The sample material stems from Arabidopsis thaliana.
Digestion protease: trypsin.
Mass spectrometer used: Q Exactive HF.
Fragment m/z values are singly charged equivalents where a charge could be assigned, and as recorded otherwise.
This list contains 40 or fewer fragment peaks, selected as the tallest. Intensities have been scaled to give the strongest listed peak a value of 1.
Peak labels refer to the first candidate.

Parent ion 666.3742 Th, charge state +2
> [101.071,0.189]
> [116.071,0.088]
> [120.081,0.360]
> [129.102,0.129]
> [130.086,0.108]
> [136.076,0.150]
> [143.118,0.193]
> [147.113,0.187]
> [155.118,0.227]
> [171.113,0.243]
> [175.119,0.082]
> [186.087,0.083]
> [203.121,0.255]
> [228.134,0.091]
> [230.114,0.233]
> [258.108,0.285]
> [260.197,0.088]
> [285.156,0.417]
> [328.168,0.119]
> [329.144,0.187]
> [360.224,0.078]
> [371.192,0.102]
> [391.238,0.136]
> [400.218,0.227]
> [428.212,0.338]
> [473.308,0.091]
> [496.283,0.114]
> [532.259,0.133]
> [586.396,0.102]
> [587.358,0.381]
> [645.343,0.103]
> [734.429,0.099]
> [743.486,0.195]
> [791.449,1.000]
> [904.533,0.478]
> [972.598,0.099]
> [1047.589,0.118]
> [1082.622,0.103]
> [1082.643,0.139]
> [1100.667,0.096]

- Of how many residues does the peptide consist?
  12 residues long.

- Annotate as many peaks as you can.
  y1 +K at 147.113, y2 +I at 260.197, y3 +M at 391.238, y5 +PV at 587.358, y6 +F at 734.429, y7 +G at 791.449, y8 +I at 904.533, y9 +E[Methyl] at 1047.589, b2 +VA at 171.113, b3 +N at 285.156, b4 +E[Methyl] at 428.212, y1-H2O at 129.102, y1-NH3 at 130.086, a2 at 143.118, a4 at 400.218, int AN at 186.087, int NE[Methyl]-CO at 230.114, int NE[Methyl] at 258.108, int PVM at 328.168, int ANE[Methyl] at 329.144, int NE[Methyl]I at 371.192, imm(F) at 120.081

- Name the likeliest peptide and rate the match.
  {"VANE[Methyl]IGFPVMIK": "very likely"}

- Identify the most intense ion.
  m/z 791.449 corresponds to y7, i.e. the last 7 residues (GFPVMIK), charge 1+.

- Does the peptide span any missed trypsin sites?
  Missed sites: 0.

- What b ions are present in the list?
  b2, b3 and b4.

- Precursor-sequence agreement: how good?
  Error in ppm: +1.5 (calculated m/z 666.3732).